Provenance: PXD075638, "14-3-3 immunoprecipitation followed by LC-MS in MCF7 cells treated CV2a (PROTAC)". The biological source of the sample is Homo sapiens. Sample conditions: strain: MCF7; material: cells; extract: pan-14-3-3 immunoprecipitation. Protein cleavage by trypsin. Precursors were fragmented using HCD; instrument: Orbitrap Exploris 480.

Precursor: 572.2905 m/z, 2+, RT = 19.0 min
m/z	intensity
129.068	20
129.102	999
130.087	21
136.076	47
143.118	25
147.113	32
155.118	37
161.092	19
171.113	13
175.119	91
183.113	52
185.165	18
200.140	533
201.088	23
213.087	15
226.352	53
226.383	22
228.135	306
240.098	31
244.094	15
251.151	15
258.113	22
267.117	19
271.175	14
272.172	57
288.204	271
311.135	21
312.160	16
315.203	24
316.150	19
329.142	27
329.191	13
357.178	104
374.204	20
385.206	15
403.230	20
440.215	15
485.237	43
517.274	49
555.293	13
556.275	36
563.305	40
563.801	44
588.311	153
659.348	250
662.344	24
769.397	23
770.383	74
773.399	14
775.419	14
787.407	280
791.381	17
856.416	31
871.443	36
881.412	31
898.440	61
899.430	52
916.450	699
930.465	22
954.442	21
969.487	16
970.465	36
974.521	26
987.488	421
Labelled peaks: y1 = 175.119 | y2 = 288.204 | y3 = 403.230 | y4 = 517.274 | y5 = 588.311 | y6 = 659.348 | y7 = 787.407 | y8 = 916.450 | y9 = 987.488 | b2 = 228.135 | b3 = 357.178 | b4 = 485.237 | b5 = 556.275 | y2-NH3 = 271.175 | y7-H2O = 769.397 | y7-NH3 = 770.383 | y7-H2O(2+) = 385.206 | y8-H2O = 898.440 | y8-NH3 = 899.430 | y9-NH3 = 970.465 | a1 = 129.102 | a2 = 200.140 | AE internal = 201.088
Top candidate: (cam)-VAEQAANDLR
Probability: 0.80
Measured neutral mass: 1142.566 Da